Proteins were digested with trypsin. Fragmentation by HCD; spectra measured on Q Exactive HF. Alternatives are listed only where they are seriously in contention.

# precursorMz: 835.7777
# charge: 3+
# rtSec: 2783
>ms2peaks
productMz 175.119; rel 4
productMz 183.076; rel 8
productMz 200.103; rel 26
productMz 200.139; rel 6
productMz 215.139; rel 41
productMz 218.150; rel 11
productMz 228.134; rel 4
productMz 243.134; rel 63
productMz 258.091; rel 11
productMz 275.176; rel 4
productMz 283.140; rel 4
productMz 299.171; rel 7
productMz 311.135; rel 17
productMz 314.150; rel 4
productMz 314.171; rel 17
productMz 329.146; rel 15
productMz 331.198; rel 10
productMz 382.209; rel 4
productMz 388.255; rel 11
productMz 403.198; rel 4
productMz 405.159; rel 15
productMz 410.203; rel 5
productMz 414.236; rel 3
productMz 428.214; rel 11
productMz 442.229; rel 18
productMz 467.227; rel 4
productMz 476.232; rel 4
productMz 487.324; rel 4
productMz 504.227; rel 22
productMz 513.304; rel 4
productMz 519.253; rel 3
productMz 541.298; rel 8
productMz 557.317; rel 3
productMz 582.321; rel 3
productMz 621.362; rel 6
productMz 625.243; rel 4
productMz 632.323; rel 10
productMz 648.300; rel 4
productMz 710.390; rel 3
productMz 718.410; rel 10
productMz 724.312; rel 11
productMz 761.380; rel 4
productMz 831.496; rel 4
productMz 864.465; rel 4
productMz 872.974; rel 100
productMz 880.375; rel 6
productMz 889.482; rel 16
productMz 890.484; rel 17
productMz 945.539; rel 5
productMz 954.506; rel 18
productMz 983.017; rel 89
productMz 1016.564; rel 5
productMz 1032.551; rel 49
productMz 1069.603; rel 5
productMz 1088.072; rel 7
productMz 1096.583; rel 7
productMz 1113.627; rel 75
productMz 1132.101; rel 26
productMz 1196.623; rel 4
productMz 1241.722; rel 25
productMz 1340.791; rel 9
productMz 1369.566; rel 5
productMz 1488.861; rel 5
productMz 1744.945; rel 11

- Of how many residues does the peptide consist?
  Peptide length = 24 residues.

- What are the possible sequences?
  IEAQVGYPC[Carbamidomethyl]FVKPANLGSSVGIAK
Confidence in the match: very strong
Other possibilities: none

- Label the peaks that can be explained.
  872.97 → y17 2+
983.02 → y19 2+
1113.63 → y12
243.13 → b2
1032.55 → y20 2+
215.14 → a2
1132.10 → y22 2+
200.10 → internal AQ
1241.72 → y13
504.23 → internal PC[Carbamidomethyl]FV
954.51 → y18 2+
442.23 → b4
314.17 → b3
311.14 → internal EAQ-H2O
329.15 → internal EAQ
405.16 → internal PC[Carbamidomethyl]F
388.26 → y4
1744.95 → y17
428.21 → internal EAQV
218.15 → y2
258.09 → internal PC[Carbamidomethyl]
632.32 → internal PC[Carbamidomethyl]FVK
718.41 → y8
331.20 → y7 2+
1340.79 → y14
541.30 → b5
1088.07 → y21-NH3 2+
1096.58 → y21 2+
299.17 → internal AQV
621.36 → y13 2+
200.14 → y2-H2O
945.54 → y10
1016.56 → y11
1196.62 → y23 2+
487.32 → y5
228.13 → internal QV
283.14 → internal PAN
864.47 → y17-NH3 2+
831.50 → y9
513.30 → a5
761.38 → b7
414.24 → a4
557.32 → y12 2+

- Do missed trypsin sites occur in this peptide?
  The peptide contains none.